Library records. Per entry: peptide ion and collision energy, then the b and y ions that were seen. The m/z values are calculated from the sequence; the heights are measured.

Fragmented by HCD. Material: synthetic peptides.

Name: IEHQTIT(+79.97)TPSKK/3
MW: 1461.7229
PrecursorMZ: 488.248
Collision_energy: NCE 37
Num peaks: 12
147.113 33 y1
230.150 13 y4++
243.134 19 b2
275.208 20 y2
305.153 4 b5++
362.240 21 y3
380.193 22 b3
459.293 100 y4
508.251 17 b4
560.340 10 y5
609.299 38 b5
722.383 4 b6

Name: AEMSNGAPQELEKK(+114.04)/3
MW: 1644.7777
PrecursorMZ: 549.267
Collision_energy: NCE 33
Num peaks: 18
201.087 63 b2
261.156 8 y1
316.192 4 y4++
332.127 5 b3
389.251 30 y2
493.269 89 y7++
518.293 26 y3
528.788 5 y8++
590.224 11 b6
614.320 7 y10++
631.377 39 y4
657.836 4 y11++
661.261 6 b7
760.420 46 y5
888.479 16 y6
985.531 100 y7
1056.568 4 y8
1113.590 9 y9

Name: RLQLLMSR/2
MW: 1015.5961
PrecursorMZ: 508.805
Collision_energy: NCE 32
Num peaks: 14
175.119 100 y1
262.151 10 y2
270.192 6 b2
312.713 5 b5++
393.191 8 y3
398.251 12 b3
506.276 20 y4
511.335 34 b4
619.360 23 y5
624.419 68 b5
747.418 39 y6
755.460 62 b6
842.492 45 b7
860.502 94 y7

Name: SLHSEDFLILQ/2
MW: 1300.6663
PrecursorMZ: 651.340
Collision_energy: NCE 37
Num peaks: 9
147.076 100 y1
260.160 56 y2
338.182 26 b3
425.214 10 b4
554.257 8 b5
669.284 39 b6
816.352 74 b7
929.436 60 b8
1042.520 14 b9

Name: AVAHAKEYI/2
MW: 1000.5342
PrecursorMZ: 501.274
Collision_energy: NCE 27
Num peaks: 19
132.102 23 y1
171.113 42 b2
242.150 8 b3
295.165 24 y2
354.195 5 b7++
379.209 15 b4
380.703 43 y6++
416.222 100 y7++
424.208 2 y3
435.727 54 b8++
450.246 14 b5
465.756 18 y8++
552.303 13 y4
578.341 9 b6
623.340 34 y5
707.383 24 b7
760.399 33 y6
831.436 49 y7
870.447 27 b8

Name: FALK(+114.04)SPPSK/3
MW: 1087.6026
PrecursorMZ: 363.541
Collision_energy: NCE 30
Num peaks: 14
147.113 29 y1
214.629 21 y4++
219.113 44 b2
234.145 35 y2
331.198 82 y3
332.197 15 b3
379.214 4 y6++
428.250 100 y4
435.756 8 y7++
515.282 53 y5
574.335 2 b4
661.367 4 b5
757.420 7 y6
758.420 2 b6

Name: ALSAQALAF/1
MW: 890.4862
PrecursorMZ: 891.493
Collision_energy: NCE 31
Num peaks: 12
166.086 2 y1
185.128 27 b2
237.123 10 y2
272.160 25 b3
343.198 27 b4
350.207 3 y3
471.256 52 b5
542.293 100 b6
549.303 8 y5
620.340 6 y6
655.377 23 b7
726.414 7 b8

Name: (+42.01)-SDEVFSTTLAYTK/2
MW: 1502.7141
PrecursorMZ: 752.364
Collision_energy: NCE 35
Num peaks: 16
147.113 34 y1
245.077 100 b2
248.160 19 y2
374.119 99 b3
411.224 34 y3
473.188 35 b4
482.261 31 y4
595.345 11 y5
620.256 8 b5
630.330 3 y11++
696.393 10 y6
707.288 3 b6
797.440 12 y7
884.472 28 y8
1031.541 50 y9
1130.609 6 y10

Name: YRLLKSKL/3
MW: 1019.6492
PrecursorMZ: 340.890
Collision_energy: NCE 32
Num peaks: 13
132.102 18 y1
260.197 17 y2
320.172 100 b2
347.229 19 y3
381.237 6 b6++
429.300 2 y7++
433.256 46 b3
445.285 7 b7++
475.324 17 y4
546.340 17 b4
588.408 3 y5
674.435 24 b5
761.467 4 b6

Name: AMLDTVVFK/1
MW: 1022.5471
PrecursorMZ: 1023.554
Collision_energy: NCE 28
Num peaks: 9
294.181 30 y2
393.250 86 y3
431.196 35 b4
492.318 27 y4
532.244 58 b5
593.366 44 y5
631.312 100 b6
730.380 62 b7
821.477 17 y7